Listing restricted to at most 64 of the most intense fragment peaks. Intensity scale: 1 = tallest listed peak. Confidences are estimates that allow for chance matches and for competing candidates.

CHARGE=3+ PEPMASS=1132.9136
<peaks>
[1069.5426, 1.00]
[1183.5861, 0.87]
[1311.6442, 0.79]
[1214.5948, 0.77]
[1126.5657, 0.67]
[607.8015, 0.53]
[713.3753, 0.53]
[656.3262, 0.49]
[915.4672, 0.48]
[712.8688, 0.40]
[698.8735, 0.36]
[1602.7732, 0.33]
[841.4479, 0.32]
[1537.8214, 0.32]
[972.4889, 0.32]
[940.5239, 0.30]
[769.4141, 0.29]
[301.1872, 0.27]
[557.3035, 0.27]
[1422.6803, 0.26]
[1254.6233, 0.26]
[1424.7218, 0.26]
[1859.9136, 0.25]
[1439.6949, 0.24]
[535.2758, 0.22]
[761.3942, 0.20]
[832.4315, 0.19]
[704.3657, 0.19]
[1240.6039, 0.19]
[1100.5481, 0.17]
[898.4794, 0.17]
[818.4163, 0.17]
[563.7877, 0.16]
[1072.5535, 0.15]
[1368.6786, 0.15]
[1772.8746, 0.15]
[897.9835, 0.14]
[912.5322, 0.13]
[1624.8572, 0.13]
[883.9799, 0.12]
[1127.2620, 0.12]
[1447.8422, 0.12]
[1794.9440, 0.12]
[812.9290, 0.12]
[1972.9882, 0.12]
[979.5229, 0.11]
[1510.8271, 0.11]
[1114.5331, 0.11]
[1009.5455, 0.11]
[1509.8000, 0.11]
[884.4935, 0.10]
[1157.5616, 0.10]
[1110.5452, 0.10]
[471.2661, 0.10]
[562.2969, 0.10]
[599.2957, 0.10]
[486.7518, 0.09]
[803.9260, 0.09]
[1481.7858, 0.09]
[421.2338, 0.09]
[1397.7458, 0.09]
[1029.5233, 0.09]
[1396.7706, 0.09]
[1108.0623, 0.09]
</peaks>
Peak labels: y(3) (301.1872); b(6)^2 (421.2338); b(3) (471.2661); y(11)^2 (486.7518); y(12)^2 (535.2758); y(6) (557.3035); y(13)^2 (563.7877); b(9)-NH3^2 (599.2957); b(9)^2 (607.8015); b(10)^2 (656.3262); y(7) (704.3657); b(11)^2 (712.8688); b(11)^2 iso1 (713.3753); y(8) (761.3942); b(12)^2 (769.4141); b(13)-H2O^2 (803.9260); b(13)^2 (812.9290); y(9) (818.4163); b(14)-H2O^2 (832.4315); b(6) (841.4479); b(15)^2 (897.9835); b(15)^2 iso1 (898.4794); a(7) (912.5322); y(10) (915.4672); b(7) (940.5239); y(11) (972.4889); b(16)^2 (979.5229); y(12) (1069.5426); a(8) (1072.5535); b(8) (1100.5481); y(13) (1126.5657); y(14) (1183.5861); b(9) (1214.5948); y(15) (1254.6233); b(10) (1311.6442); y(17)-NH3 (1422.6803); b(11) (1424.7218); y(17) (1439.6949); b(12) (1537.8214); y(18) (1602.7732); b(13) (1624.8572); y(20) (1772.8746); b(15) (1794.9440); y(21) (1859.9136); y(22) (1972.9882)
Candidate: RK(cam)ELEQVC(cam)NPIISGLYQGAGGPGPGGFGAQGPK, toss-up; else RKE(cam)LEQVC(cam)NPIISGLYQGAGGPGPGGFGAQGPK, long shot; else (cam)-RKELEQVC(cam)NPIISGLYQGAGGPGPGGFGAQGPK, long shot
The fragments leave the site open.
Measured neutral mass: 3395.719 Da

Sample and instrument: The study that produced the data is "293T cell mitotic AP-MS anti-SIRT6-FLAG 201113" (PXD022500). Source species: Homo sapiens. Sample details: strain: HEK293T; material: cells; treatment: paclitaxel (mitotic arrest); time: mitosis; medium: DMEM with 10% fetal bovine serum; extract: anti-FLAG immunoprecipitation, in-gel digest. Digest: trypsin. Note that the data were acquired on Q Exactive HF with HCD fragmentation.